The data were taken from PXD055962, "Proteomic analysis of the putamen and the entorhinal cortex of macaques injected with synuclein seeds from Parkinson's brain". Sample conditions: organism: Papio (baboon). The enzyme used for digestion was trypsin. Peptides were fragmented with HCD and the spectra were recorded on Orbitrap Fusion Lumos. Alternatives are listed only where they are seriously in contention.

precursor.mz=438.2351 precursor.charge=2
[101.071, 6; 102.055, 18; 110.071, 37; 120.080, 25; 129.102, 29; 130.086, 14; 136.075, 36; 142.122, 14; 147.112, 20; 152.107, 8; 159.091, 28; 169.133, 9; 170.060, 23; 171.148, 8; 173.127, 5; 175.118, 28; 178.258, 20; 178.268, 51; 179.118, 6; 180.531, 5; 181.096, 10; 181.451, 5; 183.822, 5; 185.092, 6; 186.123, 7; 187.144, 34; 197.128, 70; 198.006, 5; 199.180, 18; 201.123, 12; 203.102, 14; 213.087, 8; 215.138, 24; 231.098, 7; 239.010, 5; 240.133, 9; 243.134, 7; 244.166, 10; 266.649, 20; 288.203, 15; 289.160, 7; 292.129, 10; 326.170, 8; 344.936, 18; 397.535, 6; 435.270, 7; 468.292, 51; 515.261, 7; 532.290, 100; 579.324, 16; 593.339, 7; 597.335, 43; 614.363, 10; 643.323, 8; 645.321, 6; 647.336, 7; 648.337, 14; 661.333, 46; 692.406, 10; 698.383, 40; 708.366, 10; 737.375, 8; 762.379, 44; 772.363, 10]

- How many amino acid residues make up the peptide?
  7 residues long.

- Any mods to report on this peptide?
  Yes; oxidation on M5.

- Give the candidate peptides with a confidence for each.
  LTEPM[Oxidation]IR (98%)

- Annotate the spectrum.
  175.118 y1, 288.203 y2, 532.290 y4, 266.649 y4^2, 661.333 y5, 762.379 y6, 215.138 b2, 468.292 y4-CH4SO, 515.261 y4-NH3, 597.335 y5-CH4SO, 643.323 y5-H2O, 698.383 y6-CH4SO, 197.128 b2-H2O, 326.170 b3-H2O, 187.144 a2, 102.055 imm(E)

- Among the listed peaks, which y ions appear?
  y1, y2, y4, y5 and y6.

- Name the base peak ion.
  Ion: y4. m/z: 532.290. Corresponds to the last 4 residues (PMIR), charge 1+.

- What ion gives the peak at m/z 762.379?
  Peak at m/z 762.379, assigned y6: the last 6 residues (TEPMIR), charge 1+.

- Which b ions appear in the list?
  b2.